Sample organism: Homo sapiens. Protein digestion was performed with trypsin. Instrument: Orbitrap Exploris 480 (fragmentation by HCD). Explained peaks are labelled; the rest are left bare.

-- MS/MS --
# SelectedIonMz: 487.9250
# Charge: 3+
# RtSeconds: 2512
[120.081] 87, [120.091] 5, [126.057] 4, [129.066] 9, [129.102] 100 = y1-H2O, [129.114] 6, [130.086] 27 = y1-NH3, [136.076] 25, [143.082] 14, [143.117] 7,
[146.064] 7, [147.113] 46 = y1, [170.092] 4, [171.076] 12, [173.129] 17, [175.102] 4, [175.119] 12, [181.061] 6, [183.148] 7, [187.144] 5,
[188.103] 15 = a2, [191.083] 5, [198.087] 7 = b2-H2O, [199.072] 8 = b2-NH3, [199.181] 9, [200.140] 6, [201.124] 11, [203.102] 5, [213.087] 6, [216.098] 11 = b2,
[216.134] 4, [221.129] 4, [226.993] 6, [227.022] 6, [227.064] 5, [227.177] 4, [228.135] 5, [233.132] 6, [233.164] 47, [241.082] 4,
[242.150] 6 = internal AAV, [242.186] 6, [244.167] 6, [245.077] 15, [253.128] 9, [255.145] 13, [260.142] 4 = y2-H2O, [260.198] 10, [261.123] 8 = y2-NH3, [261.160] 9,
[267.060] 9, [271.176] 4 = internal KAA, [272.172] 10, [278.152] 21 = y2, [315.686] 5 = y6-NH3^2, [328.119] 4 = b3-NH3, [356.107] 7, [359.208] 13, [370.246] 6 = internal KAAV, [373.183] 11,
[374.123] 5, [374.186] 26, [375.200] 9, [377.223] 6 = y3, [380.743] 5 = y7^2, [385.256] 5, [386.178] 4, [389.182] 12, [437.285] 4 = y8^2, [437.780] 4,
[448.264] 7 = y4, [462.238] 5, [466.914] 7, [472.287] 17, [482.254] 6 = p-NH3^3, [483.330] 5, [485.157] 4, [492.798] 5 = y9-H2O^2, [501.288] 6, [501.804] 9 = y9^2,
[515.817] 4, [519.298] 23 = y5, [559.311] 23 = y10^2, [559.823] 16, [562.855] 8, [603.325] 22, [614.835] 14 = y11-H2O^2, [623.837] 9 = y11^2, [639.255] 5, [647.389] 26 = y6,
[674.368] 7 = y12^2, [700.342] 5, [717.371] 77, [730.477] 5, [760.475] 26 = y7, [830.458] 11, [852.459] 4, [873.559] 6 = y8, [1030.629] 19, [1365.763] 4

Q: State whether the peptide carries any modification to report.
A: No, there is none to report.

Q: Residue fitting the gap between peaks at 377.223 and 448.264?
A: The residue matching the gap of 71.041 is alanine (A), residue mass 71.037.

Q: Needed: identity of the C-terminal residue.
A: K (lysine).

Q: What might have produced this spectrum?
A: NTEDEILKAAVMK
Confidence: high

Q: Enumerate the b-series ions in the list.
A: b2.

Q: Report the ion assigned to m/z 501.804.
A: The ion y9^2 accounts for m/z 501.804: the last 9 residues (EILKAAVMK), charge 2+.